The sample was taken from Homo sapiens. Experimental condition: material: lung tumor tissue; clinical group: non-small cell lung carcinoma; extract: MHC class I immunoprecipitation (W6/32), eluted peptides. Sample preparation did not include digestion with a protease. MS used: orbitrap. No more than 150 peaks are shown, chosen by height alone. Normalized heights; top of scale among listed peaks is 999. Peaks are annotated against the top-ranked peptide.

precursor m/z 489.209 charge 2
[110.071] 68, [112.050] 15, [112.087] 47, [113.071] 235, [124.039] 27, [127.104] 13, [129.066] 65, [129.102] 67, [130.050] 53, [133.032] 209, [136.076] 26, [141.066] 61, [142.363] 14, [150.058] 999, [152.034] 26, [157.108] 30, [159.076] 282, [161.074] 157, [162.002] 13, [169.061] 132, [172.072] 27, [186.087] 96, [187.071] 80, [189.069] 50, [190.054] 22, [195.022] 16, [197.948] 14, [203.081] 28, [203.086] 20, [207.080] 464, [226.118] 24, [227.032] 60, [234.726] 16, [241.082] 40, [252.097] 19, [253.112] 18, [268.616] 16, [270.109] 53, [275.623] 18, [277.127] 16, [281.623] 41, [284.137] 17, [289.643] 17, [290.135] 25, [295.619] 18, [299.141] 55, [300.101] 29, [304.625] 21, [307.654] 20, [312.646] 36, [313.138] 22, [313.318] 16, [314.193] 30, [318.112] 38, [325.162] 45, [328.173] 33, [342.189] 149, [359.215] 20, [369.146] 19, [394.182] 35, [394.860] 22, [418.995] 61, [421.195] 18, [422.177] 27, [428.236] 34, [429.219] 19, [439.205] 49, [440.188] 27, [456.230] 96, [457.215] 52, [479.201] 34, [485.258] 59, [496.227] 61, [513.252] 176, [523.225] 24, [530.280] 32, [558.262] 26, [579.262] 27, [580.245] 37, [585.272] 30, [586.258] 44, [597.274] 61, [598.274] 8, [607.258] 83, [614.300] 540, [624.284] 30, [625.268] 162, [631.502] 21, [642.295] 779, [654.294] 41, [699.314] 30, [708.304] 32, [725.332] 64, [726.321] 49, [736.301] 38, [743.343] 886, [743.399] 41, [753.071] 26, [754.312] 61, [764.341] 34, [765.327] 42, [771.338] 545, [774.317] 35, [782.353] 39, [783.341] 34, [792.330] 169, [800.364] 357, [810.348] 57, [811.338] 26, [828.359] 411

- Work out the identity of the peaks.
  112.087 immonium R-NH3, 150.058 y1, 159.076 int GE-CO, 169.061 b2-NH3, 172.072 int NG, 186.087 b2, 187.071 int GE, 189.069 y2-H2O, 207.080 y2, 312.646 b6-H2O++, 313.138 b6-NH3++, 314.193 a3, 318.112 y3-H2O, 325.162 b3-NH3, 328.173 int RNG, 342.189 b3, 428.236 a4, 439.205 b4-NH3, 456.230 b4, 457.215 int RNGE, 485.258 a5, 496.227 b5-NH3, 513.252 b5, 614.300 a6, 624.284 b6-H2O, 625.268 b6-NH3, 642.295 b6, 743.343 a7, 754.312 b7-NH3, 771.338 b7, 774.317 y7-H2O, 792.330 y7, 800.364 a8, 810.348 b8-H2O, 811.338 b8-NH3, 828.359 b8

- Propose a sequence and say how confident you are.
  GQRNGEEGM, 0.99

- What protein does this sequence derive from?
  DnaJ homolog subfamily B member 1 (DNAJB1, P25685), residues 117 to 125.

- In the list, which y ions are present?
  y1, y2 and y7.

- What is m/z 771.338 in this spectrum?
  m/z 771.338 is b7: the first 7 residues (GQRNGEE), charge 1+.